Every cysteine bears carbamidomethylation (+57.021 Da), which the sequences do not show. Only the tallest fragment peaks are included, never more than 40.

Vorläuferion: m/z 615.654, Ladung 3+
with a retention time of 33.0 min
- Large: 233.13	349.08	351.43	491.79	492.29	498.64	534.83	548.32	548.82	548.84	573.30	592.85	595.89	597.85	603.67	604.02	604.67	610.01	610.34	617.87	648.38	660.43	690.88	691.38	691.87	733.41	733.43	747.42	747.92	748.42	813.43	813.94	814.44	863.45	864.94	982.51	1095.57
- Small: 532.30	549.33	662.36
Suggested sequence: AKVIHDNFGIVEGLMTT (confidence 90%)
Elemental formula: C82H133N21O25S
Source protein: Glyceraldehyde-3-phosphate dehydrogenase (GAPDH, P04406)
Position in protein: 161-177
Protein's organism: Homo sapiens
Neutral mass: 1843.940 Da
Residues whose order the peaks leave open: A1-G9, M15-T17
Identified fragments:
982.51: b9
491.79: b9 2+
1095.57: b10
548.32: b10 2+
597.85: b11 2+
662.36: b12 2+
690.88: b13 2+
747.42: b14 2+
532.30: b5-NH3
863.45: y8 or b16 2+
610.01: parent-H2O 3+

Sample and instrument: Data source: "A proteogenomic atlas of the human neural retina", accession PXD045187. The sample was prepared from Homo sapiens. Experimental condition: material: neural retina; clinical group: healthy (no visual impairment). Protein cleavage by chymotrypsin. The data come from timsTOF Pro 2. The fragment scans are low resolution (about ±0.5 m/z).